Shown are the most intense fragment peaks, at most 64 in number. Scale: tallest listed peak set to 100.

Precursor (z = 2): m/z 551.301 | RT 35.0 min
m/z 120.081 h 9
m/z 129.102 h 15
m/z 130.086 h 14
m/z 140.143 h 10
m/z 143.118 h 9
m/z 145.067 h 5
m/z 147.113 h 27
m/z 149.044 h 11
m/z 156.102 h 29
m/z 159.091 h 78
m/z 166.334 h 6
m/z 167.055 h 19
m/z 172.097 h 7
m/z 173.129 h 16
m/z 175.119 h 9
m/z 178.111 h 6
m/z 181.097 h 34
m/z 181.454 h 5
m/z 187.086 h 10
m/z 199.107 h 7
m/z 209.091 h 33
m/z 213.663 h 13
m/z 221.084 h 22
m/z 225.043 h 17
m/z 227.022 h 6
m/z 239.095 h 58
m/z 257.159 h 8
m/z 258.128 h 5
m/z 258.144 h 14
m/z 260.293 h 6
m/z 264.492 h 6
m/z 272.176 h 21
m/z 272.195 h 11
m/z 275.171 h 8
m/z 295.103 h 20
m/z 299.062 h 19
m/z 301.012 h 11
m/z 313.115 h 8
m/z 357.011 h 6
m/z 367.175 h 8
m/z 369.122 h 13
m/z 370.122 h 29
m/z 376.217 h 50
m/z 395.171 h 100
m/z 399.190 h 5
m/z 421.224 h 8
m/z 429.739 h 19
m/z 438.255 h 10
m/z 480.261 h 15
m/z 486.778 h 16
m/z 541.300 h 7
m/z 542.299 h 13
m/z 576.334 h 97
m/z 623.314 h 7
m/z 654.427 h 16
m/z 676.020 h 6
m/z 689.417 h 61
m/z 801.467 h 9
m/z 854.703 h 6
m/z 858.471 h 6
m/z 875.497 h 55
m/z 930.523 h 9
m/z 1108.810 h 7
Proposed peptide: EPWLK[Lactyl]TQK, probability 90%
Molecular formula: C51H80N12O15
Monoisotopic mass: 1100.5866 Da
Bond coverage: 7 of 7
Order not shown by the fragments: none
Interpreted peaks: 395.17 (b3-H2O), 576.33 (y4), 159.09 (imm. W), 689.42 (y5), 875.50 (y6), 376.22 (y3), 209.09 (b2-H2O), 147.11 (y1), 429.74 (y6-NH3++), 486.78 (y7++), 129.10 (y1-H2O), 258.14 (y2-NH3), 130.09 (y1-NH3), 542.30 (precursor-H2O++), 438.26 (y6++), 275.17 (y2), 257.16 (y2-H2O), 199.11 (a2), 858.47 (y6-NH3)

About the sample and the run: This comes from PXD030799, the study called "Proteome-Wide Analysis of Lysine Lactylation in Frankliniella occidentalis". Source organism: Frankliniella sp. BIOUG14947-G11. Whole thrips ground in liquid nitrogen, urea lysis, TCA precipitation, trypsin digestion, anti-L-lactyllysine antibody immunoaffinity enrichment; nanoLC reversed-phase C18, 60 min gradient, Orbitrap data-dependent MS/MS (HCD). Conditions of this sample: material: whole insect; extract: anti-lactyllysine immunoaffinity enrichment. The protease used was trypsin. Measured on Q Exactive HF (HCD).